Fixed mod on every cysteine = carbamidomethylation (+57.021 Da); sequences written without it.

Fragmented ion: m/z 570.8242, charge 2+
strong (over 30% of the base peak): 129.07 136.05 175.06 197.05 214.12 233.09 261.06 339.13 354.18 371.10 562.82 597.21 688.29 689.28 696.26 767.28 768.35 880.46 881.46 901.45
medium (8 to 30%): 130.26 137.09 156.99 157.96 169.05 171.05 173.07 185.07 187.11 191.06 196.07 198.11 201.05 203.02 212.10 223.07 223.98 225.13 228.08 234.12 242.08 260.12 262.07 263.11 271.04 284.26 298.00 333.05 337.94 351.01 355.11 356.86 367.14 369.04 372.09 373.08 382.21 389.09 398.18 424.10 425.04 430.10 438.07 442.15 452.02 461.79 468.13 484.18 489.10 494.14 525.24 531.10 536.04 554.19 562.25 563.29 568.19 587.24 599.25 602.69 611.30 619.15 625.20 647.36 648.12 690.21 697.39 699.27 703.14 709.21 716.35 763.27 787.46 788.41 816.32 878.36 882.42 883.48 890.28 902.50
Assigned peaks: 175.06: y1 +R, 597.21: y5, 696.26: y6 +V, 767.28: y7 +A, 880.46: y8 +L, 261.06: b2 +FL, 156.99: y1-H2O, 233.09: a2, 136.05: imm(Y), 697.39: y6 iso1, 881.46: y8 iso1
Potential peptides: {"FLLAVTTGYR": "99%"}
Elemental formula: C54H85N13O14 | Monoisotopic mass: 1139.6339 Da | Mass error: -0.0 ppm | Bonds covered: 5 of 9 | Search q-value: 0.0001 | Protein's organism: Trichodesmium erythraeum | Neutral mass: 1139.634 Da | Residues whose order the peaks leave open: F1-L2, T6-Y9

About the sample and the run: In terms of species, the sample is from Trichodesmium erythraeum IMS101. The sample: strain: IMS101. Protease for the digest: trypsin. MS/MS acquired on Orbitrap Fusion. Fragments were measured at unit resolution, so match them within 0.5 m/z.